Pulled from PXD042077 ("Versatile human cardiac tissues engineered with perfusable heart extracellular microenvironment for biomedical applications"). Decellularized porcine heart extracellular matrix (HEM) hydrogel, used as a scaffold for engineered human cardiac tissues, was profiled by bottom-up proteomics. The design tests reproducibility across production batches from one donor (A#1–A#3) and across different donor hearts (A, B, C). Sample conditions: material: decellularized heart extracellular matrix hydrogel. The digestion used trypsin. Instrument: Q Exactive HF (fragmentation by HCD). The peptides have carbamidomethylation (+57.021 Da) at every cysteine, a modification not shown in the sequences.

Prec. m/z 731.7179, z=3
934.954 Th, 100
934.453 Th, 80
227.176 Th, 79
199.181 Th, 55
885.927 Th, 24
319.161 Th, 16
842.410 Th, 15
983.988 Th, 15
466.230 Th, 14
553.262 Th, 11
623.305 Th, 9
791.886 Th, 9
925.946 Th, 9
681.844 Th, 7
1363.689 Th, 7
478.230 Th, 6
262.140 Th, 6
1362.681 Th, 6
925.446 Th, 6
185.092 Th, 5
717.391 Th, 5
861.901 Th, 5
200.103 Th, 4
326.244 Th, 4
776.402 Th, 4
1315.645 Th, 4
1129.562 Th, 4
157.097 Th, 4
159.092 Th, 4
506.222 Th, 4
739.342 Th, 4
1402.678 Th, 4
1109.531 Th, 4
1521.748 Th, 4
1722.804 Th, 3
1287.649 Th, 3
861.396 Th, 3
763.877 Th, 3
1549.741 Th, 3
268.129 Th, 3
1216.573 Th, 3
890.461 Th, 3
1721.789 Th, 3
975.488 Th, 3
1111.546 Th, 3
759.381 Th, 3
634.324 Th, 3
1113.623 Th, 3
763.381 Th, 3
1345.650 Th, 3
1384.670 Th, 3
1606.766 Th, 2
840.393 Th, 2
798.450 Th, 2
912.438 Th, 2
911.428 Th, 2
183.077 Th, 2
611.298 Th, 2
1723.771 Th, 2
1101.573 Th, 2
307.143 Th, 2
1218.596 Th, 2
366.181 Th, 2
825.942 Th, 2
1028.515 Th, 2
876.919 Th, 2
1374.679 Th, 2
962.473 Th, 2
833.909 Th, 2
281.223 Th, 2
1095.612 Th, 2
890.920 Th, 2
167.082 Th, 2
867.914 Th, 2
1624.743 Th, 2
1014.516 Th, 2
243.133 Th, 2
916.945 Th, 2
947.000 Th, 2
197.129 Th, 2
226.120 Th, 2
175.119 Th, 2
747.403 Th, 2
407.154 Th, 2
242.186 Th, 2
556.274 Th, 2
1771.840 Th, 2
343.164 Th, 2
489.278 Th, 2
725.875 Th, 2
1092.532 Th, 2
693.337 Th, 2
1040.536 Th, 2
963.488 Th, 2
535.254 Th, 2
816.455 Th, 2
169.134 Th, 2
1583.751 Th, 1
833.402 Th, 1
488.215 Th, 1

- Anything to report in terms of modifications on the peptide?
  No, there is none to report.

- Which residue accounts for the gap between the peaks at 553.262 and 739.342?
  A difference of 186.080 is observed; it matches tryptophan (W), residue mass 186.079.

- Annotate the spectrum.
  262.14 y2 +DK, 319.16 y3 +G, 466.23 y4 +F, 553.26 y5 +S, 739.34 y6 +W, 840.39 y7 +T, 911.43 y8 +A, 1109.53 y10 +PT, 1362.68 y12 +PR, 681.84 y12++, 763.38 y13++ +Y, 791.89 y14++ +G, 842.41 y15++ +T, 885.93 y16++ +S, 934.45 y17++ +P, 623.31 y17+++, 983.99 y18++ +V, 1040.54 y19++ +L, 227.18 b2 +IL, 326.24 b3 +V, 535.25 y5-H2O, 268.13 y5-H2O++, 1345.65 y12-NH3, 833.40 y15-H2O++, 876.92 y16-H2O++, 925.45 y17-H2O++, 925.95 y17-NH3++, 199.18 a2, 157.10 int(PS-CO), 167.08 int(PS-H2O), 169.13 int(VP-CO), 185.09 int(PS), 197.13 int(VP), 343.16 int(PSTG), 407.15 int(SFGD), 506.22 int(PSTGY), 159.09 Imm-W, 763.88 y13++ M+1, 833.91 y15-H2O++ M+1, 912.44 y8 M+1, 934.95 y17++ M+1, 1363.69 y12 M+1

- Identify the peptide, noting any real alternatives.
  ILVPSTGYPRPTATWSFGDK (99%)